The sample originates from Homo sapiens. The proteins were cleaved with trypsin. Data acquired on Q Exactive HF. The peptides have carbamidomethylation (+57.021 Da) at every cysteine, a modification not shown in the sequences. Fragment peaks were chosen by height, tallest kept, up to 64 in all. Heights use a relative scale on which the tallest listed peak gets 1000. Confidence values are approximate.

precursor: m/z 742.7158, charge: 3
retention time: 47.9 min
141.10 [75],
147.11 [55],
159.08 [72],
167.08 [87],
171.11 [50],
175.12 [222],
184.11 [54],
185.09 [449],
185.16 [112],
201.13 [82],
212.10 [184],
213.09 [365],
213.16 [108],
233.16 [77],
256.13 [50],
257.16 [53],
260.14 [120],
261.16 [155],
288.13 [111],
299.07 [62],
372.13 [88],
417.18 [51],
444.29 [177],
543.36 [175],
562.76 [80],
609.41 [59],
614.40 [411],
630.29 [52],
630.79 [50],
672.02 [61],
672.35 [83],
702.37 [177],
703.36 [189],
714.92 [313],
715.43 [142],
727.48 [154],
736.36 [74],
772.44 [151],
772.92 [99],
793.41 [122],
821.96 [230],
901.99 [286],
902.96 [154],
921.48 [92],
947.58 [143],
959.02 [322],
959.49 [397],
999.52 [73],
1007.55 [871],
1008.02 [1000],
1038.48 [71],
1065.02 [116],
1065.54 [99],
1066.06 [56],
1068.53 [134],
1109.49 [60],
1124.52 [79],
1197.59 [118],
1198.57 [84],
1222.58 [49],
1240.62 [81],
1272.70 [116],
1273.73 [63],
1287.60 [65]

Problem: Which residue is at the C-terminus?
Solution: Arginine (R)

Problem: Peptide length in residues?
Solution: Its length is 20 residues.

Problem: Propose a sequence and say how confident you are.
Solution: PDPNCVDRPVEGYLAVAVVR [almost certain]

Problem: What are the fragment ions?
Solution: 171.11 internal AV, 175.12 y1, 184.11 internal PN-CO, 185.09 a2, 212.10 internal PN, 213.09 b2, 257.16 y2-NH3, 444.29 y4, 543.36 y5, 614.40 y6, 714.92 y13++, 727.48 y7, 772.44 y14++, 821.96 y15++, 901.99 y16++, 947.58 y9, 959.02 y17++, 1007.55 y18++

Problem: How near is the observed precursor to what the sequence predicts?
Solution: Against the calculated m/z of 742.7160, the error is -0.3 ppm.